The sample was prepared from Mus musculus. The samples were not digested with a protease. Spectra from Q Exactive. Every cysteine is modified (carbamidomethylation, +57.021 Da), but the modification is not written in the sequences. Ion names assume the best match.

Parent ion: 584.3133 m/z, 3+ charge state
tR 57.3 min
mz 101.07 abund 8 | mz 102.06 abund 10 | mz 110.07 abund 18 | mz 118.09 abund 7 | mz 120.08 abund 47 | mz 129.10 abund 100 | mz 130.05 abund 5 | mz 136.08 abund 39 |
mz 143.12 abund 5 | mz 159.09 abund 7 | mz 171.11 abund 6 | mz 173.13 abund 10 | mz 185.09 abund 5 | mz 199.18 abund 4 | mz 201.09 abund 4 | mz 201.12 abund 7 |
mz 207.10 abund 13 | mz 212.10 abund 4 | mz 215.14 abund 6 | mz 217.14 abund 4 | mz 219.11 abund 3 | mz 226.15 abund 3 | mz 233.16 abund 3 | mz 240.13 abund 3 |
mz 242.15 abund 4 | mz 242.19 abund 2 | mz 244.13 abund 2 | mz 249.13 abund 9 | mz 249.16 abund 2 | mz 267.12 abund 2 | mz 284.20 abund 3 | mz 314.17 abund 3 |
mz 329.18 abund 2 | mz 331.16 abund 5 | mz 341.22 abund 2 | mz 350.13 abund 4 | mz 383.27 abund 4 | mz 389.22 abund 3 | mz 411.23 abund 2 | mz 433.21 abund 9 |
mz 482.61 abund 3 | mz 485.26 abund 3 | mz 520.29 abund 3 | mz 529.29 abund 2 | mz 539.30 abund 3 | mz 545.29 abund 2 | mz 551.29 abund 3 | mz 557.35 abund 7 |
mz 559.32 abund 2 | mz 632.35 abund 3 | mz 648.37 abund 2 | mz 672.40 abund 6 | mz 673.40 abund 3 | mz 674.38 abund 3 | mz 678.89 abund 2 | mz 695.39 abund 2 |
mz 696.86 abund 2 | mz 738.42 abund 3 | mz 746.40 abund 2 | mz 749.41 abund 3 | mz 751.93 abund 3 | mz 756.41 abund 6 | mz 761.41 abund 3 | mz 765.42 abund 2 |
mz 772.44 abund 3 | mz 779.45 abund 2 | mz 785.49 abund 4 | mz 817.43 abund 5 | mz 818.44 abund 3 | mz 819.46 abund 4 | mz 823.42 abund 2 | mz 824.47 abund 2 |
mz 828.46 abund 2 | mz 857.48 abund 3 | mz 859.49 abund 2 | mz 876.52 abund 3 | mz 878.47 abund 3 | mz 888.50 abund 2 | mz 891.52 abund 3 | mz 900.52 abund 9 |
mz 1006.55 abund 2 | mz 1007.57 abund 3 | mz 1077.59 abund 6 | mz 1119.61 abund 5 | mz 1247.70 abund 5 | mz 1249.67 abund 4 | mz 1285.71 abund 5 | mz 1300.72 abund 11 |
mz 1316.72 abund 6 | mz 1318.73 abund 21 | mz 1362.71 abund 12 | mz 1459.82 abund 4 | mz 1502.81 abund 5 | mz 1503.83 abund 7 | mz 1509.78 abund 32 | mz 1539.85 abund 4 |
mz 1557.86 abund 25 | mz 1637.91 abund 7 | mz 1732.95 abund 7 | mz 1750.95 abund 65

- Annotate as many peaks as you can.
  118.09 y1 +V, 249.13 y2 +M, 433.21 y4 +PS, 632.35 y6 +KA, 1362.71 y12, 1509.78 y13 +F, 1637.91 y14 +K, 819.46 y14++, 242.15 b2 +(ac)-AK, 389.22 b3 +F, 772.44 b6 +IRN, 1119.61 b9 +FAE, 1247.70 b10 +K, 1318.73 b11 +A, 1502.81 b13 +PS, 817.43 b14++ +M, 746.40 y13-H2O++, 551.29 b9-H2O++, 1300.72 b11-H2O, 329.18 AEK internal, 102.06 imm E, 120.08 imm F, 1503.83 b13 isotope

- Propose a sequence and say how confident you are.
  (ac)-AKFIRNFAEKAPSMV
Conf.: 99%
Runners-up: -

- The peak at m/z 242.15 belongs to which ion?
  For m/z 242.15, the assignment is b2: the first 2 residues (AK), charge 1+.

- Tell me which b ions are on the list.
  b2, b3, b6, b9, b10, b11, b13 and b14.

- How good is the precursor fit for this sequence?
  The calculated value is m/z 584.3151, and the resulting error is -3.2 ppm.